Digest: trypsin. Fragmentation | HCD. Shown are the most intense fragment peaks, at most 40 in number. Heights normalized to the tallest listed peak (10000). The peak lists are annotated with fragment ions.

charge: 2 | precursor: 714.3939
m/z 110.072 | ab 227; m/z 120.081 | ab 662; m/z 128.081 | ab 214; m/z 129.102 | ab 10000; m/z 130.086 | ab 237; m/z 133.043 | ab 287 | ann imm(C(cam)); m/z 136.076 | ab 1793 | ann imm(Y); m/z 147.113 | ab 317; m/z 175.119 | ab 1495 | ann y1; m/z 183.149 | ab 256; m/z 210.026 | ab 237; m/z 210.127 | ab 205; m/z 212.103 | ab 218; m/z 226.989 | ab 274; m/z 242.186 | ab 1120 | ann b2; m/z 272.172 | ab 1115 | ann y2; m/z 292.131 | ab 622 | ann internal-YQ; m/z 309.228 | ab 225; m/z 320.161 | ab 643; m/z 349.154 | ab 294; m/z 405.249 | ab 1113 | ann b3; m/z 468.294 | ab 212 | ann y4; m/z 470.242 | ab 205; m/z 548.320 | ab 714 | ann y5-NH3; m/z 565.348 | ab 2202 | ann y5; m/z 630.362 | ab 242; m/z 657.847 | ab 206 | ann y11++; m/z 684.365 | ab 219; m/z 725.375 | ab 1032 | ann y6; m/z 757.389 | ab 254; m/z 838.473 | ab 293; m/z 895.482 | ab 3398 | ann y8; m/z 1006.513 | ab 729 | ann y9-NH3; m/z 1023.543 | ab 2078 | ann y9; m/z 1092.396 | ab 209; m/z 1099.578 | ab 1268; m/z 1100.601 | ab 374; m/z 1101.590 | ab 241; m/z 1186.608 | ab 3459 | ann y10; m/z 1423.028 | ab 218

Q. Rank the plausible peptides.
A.
  LKYQGLC(+57.02)PPVPR (99%)

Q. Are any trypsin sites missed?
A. Missed cleavage count: 1; located after K2.

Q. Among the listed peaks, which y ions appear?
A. y1, y2, y4, y5, y6, y8, y9, y10 and y11.

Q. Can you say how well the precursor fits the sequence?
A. The calculated m/z is 714.3950, so the error is -1.6 ppm.